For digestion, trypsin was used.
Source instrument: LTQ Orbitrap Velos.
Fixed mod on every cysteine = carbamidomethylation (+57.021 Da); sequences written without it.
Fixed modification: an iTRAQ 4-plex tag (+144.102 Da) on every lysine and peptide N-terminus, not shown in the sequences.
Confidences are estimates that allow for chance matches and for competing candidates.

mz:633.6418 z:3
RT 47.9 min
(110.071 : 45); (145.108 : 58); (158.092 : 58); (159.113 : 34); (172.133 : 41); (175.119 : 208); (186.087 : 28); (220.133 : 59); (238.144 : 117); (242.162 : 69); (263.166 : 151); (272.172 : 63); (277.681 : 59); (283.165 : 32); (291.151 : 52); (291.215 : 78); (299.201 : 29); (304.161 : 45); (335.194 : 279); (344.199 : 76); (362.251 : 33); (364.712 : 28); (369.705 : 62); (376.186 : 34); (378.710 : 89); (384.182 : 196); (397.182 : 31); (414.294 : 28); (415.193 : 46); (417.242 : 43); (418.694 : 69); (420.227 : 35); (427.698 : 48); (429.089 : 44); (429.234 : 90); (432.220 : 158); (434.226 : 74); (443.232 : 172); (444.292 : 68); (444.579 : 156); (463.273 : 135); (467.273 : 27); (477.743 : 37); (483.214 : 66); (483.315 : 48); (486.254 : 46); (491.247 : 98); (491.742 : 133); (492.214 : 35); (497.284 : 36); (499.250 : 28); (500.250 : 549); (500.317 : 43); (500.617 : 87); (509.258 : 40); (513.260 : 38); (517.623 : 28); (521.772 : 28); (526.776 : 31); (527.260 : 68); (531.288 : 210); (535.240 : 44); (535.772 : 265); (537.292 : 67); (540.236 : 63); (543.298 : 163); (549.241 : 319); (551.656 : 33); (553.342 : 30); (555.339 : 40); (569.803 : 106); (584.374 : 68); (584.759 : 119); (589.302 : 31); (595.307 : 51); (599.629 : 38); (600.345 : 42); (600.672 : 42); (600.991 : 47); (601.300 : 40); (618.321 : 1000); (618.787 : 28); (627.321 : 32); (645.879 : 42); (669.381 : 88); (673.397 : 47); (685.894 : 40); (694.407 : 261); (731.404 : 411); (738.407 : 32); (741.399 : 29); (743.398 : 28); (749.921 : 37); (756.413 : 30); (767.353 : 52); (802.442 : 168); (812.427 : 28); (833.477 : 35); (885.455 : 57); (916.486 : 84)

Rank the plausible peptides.
LRS[+79.9663]ADSENALSVQER
Est. probability: 0.99
Lower-ranked matches: none in contention

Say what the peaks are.
y5 618.32
b8-H3PO4²⁺ 500.25
y6 731.40
b8²⁺ 549.24
b5-H3PO4²⁺ 335.19
b9-H3PO4²⁺ 535.77
y4 531.29
y1 175.12
b5²⁺ 384.18
b7-H3PO4²⁺ 443.23
y7 802.44
y3 432.22
b9²⁺ 584.76
b6-H3PO4²⁺ 378.71
b5-H3PO4 669.38
y8 916.49
b6-H2O²⁺ 418.69
b3-H3PO4²⁺ 242.16
b7-H2O²⁺ 483.21
b8-H2O²⁺ 540.24
b4-H3PO4²⁺ 277.68
intact tag 145.11
y1-NH3 158.09
b7-H3PO4 885.46
b5 767.35
b3²⁺ 291.15
b3-H3PO4 483.32
b6²⁺ 427.70
y3-NH3 415.19
y2 304.16
b7²⁺ 492.21
b6-H3PO4 756.41
internal-NA 186.09
b2 414.29

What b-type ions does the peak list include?
b2, b3, b5, b6, b7, b8 and b9.